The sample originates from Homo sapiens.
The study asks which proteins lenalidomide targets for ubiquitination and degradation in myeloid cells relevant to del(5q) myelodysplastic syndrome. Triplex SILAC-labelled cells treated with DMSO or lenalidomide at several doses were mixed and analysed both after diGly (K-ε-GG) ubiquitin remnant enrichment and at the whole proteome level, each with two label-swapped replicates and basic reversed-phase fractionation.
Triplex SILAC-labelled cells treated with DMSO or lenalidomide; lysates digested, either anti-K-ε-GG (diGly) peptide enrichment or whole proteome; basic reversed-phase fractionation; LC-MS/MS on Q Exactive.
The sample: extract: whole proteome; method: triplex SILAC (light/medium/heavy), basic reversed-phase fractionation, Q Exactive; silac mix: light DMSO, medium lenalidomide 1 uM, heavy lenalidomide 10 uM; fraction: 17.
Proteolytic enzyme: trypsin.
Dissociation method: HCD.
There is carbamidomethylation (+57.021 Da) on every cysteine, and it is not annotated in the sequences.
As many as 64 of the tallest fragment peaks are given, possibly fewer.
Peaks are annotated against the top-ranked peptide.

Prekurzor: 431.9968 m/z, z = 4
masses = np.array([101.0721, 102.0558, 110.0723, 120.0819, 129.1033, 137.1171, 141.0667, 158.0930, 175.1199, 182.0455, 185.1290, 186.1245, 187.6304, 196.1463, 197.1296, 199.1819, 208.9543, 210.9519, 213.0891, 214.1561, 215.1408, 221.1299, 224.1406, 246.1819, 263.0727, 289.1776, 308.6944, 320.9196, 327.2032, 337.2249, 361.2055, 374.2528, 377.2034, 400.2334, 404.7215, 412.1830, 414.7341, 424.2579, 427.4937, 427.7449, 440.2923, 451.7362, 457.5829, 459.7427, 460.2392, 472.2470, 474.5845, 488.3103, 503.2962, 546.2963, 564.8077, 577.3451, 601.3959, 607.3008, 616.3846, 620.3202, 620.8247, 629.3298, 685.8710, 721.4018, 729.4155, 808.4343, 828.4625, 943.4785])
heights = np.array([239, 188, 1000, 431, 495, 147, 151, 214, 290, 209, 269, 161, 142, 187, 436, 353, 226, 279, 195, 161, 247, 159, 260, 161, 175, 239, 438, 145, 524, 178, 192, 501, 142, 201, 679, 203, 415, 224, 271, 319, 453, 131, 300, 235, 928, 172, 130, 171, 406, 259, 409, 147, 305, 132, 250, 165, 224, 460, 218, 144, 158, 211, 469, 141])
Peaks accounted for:
ion	m/z
a1	101.0721
E immonium	102.0558
y1-NH3	158.0930
y1	175.1199
y3++	187.6304
a2	214.1561
b2-H2O	224.1406
y5++	308.6944
b3-H2O	337.2249
y3	374.2528
y7++	414.7341
precursor-H2O++++	427.4937
precursor-H2O++++ isotope	427.7449
y12+++	457.5829
y8++	472.2470
y4	503.2962
b10-H2O++	546.2963
y10++	564.8077
y5	616.3846
y11-H2O++	620.3202
y11-H2O++ isotope	620.8247
y11++	629.3298
y12++	685.8710
y7	828.4625
Sequences that fit: {"QLILEGKDPDLEAKR": "99%"}
Formula: C75H129N21O25
Matched intensity: 38%
Bond coverage: 9 of 14
Protein match: Probable ATP-dependent RNA helicase DDX49 (DDX49, Q9Y6V7)
Position in protein: 415-429
Protein's organism: Homo sapiens
Precursor neutral mass: 1723.958 Da